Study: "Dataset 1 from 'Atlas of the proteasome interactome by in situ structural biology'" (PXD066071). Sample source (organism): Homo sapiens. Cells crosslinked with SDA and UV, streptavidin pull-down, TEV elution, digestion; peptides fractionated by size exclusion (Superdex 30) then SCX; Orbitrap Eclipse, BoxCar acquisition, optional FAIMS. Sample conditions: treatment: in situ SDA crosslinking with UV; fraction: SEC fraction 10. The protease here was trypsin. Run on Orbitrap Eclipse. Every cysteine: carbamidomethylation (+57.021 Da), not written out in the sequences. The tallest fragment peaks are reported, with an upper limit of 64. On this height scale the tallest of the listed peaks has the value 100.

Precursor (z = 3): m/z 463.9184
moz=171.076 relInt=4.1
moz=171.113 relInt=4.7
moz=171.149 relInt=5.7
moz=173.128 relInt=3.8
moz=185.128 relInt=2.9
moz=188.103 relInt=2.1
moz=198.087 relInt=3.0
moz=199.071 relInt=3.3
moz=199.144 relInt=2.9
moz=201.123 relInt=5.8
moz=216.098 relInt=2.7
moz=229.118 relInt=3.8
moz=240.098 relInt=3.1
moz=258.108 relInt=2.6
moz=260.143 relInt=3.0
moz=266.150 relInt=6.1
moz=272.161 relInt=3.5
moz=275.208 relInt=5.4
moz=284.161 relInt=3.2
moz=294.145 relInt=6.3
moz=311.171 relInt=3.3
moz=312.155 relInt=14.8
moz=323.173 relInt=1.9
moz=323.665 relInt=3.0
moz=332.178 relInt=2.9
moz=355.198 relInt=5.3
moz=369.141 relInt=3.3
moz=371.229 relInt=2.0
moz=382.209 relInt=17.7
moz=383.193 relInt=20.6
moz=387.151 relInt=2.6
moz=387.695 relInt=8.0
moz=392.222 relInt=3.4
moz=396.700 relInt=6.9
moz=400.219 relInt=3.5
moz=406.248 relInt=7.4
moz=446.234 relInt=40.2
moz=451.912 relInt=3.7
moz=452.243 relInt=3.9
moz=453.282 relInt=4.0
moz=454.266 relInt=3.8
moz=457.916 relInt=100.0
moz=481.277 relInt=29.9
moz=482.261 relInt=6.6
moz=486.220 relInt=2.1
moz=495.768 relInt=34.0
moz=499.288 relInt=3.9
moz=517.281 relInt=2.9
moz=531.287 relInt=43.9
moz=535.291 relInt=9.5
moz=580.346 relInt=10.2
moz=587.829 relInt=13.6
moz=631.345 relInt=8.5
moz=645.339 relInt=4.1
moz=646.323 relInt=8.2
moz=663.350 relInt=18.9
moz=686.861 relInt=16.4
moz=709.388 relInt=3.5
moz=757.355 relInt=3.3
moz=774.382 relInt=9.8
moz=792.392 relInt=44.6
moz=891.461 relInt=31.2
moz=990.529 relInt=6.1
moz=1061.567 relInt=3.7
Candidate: QSLAVVEQEMKK
Confidence: firm
Other candidates: nothing close
Precursor mass error: +0.0 ppm
Explained intensity: 91%
Cleavages seen: 10 of 11
Protein: 26S proteasome non-ATPase regulatory subunit 6 (PSMD6, Q15008)
Residues: 273-284
Taxon: Homo sapiens
Marked peaks: int. AV at 171.113; int. VV-CO at 171.149; int. SL-CO at 173.128; int. LA at 185.128; a2 at 188.103; b2-H2O at 198.087; b2-NH3 at 199.071; int. VV at 199.144; int. SL at 201.123; b2 at 216.098; int. VE at 229.118; int. EQ-H2O at 240.098; int. EQ at 258.108; int. MK at 260.143; int. SLA at 272.161; y2 at 275.208; b3-H2O at 311.171; b3-NH3 at 312.155; y5-H2O^2 at 323.173; y5-NH3^2 at 323.665; y5^2 at 332.178; int. EQE-H2O at 369.141; int. SLAV at 371.229; b4-H2O at 382.209; b4-NH3 at 383.193; int. EQE at 387.151; y6-H2O^2 at 387.695; y10^3 at 392.222; y6^2 at 396.700; b4 at 400.219; y3 at 406.248; y7^2 at 446.234; precursor-H2O^3 at 457.916; b5-H2O at 481.277; b5-NH3 at 482.261; int. VEQE at 486.220; y8^2 at 495.768; b5 at 499.288; y4-H2O at 517.281; y9^2 at 531.287; y4 at 535.291; b6-H2O at 580.346; y10^2 at 587.829; y11^2 at 631.345; y5-H2O at 645.339; y5-NH3 at 646.323; y5 at 663.350; b7-H2O at 709.388; y6-H2O at 774.382; y6 at 792.392; y7 at 891.461; y8 at 990.529; y9 at 1061.567